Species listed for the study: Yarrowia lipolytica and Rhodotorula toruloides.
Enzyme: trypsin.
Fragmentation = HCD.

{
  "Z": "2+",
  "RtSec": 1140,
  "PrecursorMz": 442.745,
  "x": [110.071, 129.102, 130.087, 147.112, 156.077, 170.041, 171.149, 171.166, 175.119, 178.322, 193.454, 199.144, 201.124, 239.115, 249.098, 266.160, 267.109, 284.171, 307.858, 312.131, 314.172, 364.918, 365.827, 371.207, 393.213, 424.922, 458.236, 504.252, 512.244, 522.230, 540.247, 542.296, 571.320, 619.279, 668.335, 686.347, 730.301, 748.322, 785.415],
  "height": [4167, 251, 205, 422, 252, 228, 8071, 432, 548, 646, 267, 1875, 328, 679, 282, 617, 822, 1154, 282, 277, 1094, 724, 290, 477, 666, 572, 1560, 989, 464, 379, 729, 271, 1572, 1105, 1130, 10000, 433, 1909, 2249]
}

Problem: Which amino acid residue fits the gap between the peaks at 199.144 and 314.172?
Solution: A difference of 115.028 is observed; it matches aspartate (D), residue mass 115.027.

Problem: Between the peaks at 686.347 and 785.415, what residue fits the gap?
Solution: The residue matching the gap of 99.068 is valine (V), residue mass 99.068.

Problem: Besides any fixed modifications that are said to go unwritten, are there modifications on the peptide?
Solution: No.

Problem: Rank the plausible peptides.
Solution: {"VVDLSSHK": "99%"}

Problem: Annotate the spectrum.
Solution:
110.071,imm H
129.102,y1-H2O
130.087,y1-NH3
147.112,y1
171.149,a2
199.144,b2
201.124,internal-LS
266.160,y2-H2O
284.171,y2
312.131,internal-SSH
314.172,b3
371.207,y3
393.213,y7++
458.236,y4
571.320,y5
668.335,y6-H2O
686.347,y6
785.415,y7